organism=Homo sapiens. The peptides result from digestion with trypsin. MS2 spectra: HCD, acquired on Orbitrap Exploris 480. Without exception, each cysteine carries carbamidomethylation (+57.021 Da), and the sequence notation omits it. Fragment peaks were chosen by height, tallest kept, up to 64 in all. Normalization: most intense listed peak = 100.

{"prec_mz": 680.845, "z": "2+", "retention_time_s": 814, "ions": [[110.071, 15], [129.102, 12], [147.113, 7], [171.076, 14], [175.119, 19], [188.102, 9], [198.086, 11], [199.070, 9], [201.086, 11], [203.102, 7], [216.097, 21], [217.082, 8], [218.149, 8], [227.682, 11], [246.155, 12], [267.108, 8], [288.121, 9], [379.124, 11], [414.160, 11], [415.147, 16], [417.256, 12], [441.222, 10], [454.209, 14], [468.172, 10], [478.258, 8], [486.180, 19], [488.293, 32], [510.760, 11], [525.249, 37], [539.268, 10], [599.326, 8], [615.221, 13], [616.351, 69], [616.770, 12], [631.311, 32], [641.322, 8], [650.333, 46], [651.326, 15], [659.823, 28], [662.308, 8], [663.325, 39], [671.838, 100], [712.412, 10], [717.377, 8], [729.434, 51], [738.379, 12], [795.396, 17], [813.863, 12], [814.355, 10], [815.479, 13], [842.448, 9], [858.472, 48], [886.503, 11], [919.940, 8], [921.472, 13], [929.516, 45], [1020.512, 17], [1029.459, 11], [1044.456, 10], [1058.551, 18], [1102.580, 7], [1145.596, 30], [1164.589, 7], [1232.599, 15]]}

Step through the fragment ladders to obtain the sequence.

Since the precursor at m/z 680.845 has charge 2+, its neutral mass is 1359.675 Da.

Series: y; read from: C-terminus; start: water plus a proton (19.018):
y1 175.119: +156.101 = R
y2 246.155: +71.036 = A
y3 417.256: +171.101 = K(+43.01)
y4 488.293: +71.037 = A
y5 616.351: +128.058 = Q
y6 729.434: +113.083 = L/I
y7 858.472: +129.038 = E
y8 929.516: +71.044 = A
y9 1058.551: +129.035 = E
y10 1145.596: +87.045 = S
MH+ exceeds the last y ion by 215.09, corresponding to a mass that would fit N + T, or Q + S

Together the steps give {215.09}SEAELQAK[Carbamyl]AR, with each open stretch written as its mass. L stands for leucine or isoleucine, which have the same mass.

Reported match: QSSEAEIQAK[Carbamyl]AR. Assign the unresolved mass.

- QS: calculated 215.091, observed 215.09
The whole peptide comes to 1359.674 Da, against 1359.675 measured.

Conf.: 90%
Peak assignments: 175.119: y1 | 188.102: a2 | 198.086: b2-H2O | 199.070: b2-NH3 | 201.086: internal EA | 216.097: b2 | 217.082: internal SE | 246.155: y2 | 414.160: b4-H2O | 415.147: b4-NH3 | 417.256: y3 | 486.180: b5-NH3 | 488.293: y4 | 599.326: y5-NH3 | 615.221: b6-NH3 | 616.351: y5 | 671.838: precursor-H2O 2+ | 712.412: y6-NH3 | 729.434: y6 | 858.472: y7 | 929.516: y8 | 1058.551: y9 | 1145.596: y10